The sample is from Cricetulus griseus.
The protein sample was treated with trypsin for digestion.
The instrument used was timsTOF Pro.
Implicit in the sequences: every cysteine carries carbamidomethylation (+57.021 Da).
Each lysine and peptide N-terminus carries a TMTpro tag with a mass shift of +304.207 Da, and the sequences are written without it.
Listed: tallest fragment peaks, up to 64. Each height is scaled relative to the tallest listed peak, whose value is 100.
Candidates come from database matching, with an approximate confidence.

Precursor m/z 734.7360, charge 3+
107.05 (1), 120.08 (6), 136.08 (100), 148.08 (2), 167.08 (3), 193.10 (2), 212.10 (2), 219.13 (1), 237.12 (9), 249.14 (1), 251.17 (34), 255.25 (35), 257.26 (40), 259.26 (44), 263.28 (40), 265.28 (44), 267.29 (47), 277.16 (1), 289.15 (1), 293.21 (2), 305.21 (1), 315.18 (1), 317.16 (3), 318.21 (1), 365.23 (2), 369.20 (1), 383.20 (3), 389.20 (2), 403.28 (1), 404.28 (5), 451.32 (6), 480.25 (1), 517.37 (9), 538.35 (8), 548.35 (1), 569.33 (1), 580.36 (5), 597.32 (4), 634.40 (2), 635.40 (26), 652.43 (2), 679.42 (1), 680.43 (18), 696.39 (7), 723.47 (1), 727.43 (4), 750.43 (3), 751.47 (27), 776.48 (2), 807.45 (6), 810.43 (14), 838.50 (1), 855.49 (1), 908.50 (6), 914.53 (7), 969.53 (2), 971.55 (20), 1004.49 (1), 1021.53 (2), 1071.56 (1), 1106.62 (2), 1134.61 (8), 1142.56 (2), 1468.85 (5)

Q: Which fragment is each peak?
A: [(451.32, "y1 +K"), (580.36, "y2 +E"), (727.43, "y3 +F"), (855.49, "y4 +Q"), (969.53, "y5 +N"), (597.32, "b2 +YE"), (696.39, "b3 +V"), (810.43, "b4 +N"), (1021.53, "b6 +PN"), (1134.61, "b7 +L"), (1004.49, "b6-NH3"), (569.33, "a2"), (1106.62, "a7"), (120.08, "Imm-F"), (136.08, "Imm-Y"), (305.21, "tag ion")]

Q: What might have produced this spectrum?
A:
* YEVNPNLVNQFEK	0.99
Likely co-fragmented peptide: VLYAYGYYTGDPSK, charge 3, m/z 735.73; its peaks: b2 517.37, y2 538.35, y3 635.40, b3 680.43, y4 750.43, b4 751.47, y5 807.45, y6 908.50, b5 914.53, b6 971.55